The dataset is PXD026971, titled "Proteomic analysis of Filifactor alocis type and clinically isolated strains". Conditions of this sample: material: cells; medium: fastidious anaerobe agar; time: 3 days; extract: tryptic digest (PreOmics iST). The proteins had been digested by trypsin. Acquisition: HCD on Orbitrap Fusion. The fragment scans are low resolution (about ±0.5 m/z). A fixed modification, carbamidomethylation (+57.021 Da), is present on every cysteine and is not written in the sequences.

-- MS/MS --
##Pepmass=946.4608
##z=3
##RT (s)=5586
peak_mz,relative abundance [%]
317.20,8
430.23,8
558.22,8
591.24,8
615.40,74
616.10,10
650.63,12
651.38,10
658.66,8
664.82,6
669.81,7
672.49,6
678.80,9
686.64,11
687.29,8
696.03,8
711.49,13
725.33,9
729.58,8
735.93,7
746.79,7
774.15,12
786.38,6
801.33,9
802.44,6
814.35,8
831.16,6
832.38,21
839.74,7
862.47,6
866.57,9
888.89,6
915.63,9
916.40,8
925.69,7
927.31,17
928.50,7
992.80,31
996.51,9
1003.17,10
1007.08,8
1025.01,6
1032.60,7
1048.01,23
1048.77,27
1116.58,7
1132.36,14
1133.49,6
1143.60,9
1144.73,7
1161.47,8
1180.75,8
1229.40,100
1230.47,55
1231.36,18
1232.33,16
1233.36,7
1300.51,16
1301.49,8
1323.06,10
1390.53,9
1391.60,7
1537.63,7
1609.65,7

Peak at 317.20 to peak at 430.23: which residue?
The gap comes to 113.03. The residue that fits is leucine or isoleucine (L/I), residue mass 113.08.

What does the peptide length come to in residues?
26 amino acid residues.

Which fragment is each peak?
317.20 y3 +AAR
430.23 y4 +L
801.33 y7 +EEL
1132.36 y10 +SED
1229.40 y11 +P
615.40 y11++
1300.51 y12 +A
650.63 y12++
814.35 b7
927.31 b8 +I
1161.47 b10 +SF
1390.53 b13 +ATG
696.03 b13++
1537.63 b14 +F
686.64 b13-H2O++
1323.06 b25-H2O++
928.50 b8 isotope
1133.49 y10 isotope
1230.47 y11 isotope
1301.49 y12 isotope
1391.60 b13 isotope

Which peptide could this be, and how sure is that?
LGYEDHVISFATGFAPSEDEELLAAR
Reliability: confident, 99%

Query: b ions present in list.
b7, b8, b10, b13 and b14.